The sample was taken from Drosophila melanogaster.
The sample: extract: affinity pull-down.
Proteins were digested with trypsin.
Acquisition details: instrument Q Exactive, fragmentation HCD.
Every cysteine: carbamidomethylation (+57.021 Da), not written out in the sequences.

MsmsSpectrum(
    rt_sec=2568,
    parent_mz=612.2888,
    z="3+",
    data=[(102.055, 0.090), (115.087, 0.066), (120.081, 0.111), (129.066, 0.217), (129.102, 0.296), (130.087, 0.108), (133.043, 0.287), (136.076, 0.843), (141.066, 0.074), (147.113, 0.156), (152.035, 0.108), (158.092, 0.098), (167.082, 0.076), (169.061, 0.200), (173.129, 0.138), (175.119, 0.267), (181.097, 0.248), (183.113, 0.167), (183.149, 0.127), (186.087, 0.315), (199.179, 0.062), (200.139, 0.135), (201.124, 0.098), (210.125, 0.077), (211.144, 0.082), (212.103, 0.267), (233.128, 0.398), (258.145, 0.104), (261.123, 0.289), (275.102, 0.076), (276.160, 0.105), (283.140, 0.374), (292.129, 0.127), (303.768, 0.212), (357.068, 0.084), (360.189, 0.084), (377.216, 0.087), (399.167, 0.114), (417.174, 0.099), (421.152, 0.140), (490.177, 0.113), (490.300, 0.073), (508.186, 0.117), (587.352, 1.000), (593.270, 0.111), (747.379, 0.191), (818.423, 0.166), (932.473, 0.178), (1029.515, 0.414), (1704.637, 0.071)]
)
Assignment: GQPYCSLPNACPLTTR, confident, 99%
Modifications: only the fixed ones
Molecular formula: C77H123N23O25S2
Theoretical neutral mass: 1833.8502 Da
Precursor error: -3.1 ppm
Backbone bonds with an ion: 10 of 15
Assignments: 175.119 y1; 377.216 y3; 490.300 y4; 587.352 y5; 747.379 y6; 818.423 y7; 932.473 y8; 1029.515 y9; 186.087 b2; 283.140 b3; 360.189 y3-NH3; 169.061 b2-NH3; 158.092 a2; 173.129 int. SL-CO; 183.113 int. SL-H2O; 183.149 int. LP-CO; 201.124 int. SL; 211.144 int. LP; 212.103 int. PN; 233.128 int. PY-CO; 261.123 int. PY; 421.152 int. PYC; 508.186 int. PYCS; 133.043 immonium C(cam); 136.076 immonium Y